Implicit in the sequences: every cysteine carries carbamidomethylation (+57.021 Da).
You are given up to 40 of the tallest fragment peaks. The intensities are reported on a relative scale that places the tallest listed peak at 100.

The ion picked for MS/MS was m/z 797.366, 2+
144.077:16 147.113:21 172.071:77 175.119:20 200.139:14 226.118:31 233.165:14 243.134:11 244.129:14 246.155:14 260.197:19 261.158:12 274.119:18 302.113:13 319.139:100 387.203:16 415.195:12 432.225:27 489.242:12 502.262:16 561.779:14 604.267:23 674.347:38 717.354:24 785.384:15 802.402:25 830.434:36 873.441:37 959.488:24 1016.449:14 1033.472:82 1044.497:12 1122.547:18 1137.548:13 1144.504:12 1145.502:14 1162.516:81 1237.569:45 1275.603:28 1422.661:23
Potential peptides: {"(carb)-QFLECAQNQGDIK": "99%"}
PTMs: carbamylation on the N-terminus
Molecular formula: C66H104N20O24S
Calculated monoisotopic mass: 1592.7253 Da
Explained intensity: 55%
Backbone bonds with an ion: 9 of 12
Residues whose order the peaks leave open: N8-D11
Peak assignments:
147.11 → y1
260.20 → y2
674.35 → y6
802.40 → y7
873.44 → y8
1033.47 → y9
1275.60 → y11
1422.66 → y12
172.07 → b1
319.14 → b2
432.23 → b3
785.38 → y7-NH3
1016.45 → y9-NH3
302.11 → b2-NH3
415.20 → b3-NH3
144.08 → a1
233.17 → int. FL-CO
243.13 → int. LE
261.16 → int. FL

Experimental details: Biological source: Homo sapiens. The sample: strain: NB4; material: cells; medium: RPMI-1640; method: label-free nanoLC-MS/MS, Q Exactive, Top10 HCD. Digestion: trypsin. How were the ions fragmented? By HCD.